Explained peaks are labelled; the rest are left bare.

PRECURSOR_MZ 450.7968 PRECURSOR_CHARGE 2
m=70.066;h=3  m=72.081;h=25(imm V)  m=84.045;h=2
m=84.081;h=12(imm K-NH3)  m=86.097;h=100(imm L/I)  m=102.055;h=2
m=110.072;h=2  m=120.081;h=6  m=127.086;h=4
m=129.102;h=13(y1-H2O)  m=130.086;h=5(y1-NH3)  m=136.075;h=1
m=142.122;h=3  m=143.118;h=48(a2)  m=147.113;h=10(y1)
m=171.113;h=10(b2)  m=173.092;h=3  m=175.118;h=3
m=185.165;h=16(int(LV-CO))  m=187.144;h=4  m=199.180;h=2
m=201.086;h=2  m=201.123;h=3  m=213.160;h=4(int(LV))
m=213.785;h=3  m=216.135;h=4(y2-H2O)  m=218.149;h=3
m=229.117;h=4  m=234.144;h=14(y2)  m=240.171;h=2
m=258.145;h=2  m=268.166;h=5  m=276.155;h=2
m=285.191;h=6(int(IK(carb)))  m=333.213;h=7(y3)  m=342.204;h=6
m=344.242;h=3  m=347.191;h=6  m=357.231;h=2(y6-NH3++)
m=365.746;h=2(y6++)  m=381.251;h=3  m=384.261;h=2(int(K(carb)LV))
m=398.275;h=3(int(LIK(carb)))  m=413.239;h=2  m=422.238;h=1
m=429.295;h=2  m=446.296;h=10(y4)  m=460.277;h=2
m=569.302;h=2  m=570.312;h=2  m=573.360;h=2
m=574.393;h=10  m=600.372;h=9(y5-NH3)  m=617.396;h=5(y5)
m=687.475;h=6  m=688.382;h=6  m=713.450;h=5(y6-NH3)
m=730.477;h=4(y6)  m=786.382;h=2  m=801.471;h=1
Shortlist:
1. GLIK(carb)LVSK, 90%
Mods: carbamylation on K4; Elemental formula: C41H77N11O11; Theoretical neutral mass: 899.5804 Da; Precursor mass error: -1.5 ppm; Explained intensity: 73%; Cleavages seen: 6 of 7; Protein match: 40S ribosomal protein S25 (DPMN_079627, A0A9D3YTG2); Species: Dreissena polymorpha; Precursor neutral mass: 899.579 Da

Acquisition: Source organism: Dreissena polymorpha. Proteins run briefly into SDS-PAGE, excised as a single band, trypsin digested; peptides analysed by LC-MS/MS on a Q Exactive HF. Proteolytic enzyme: trypsin.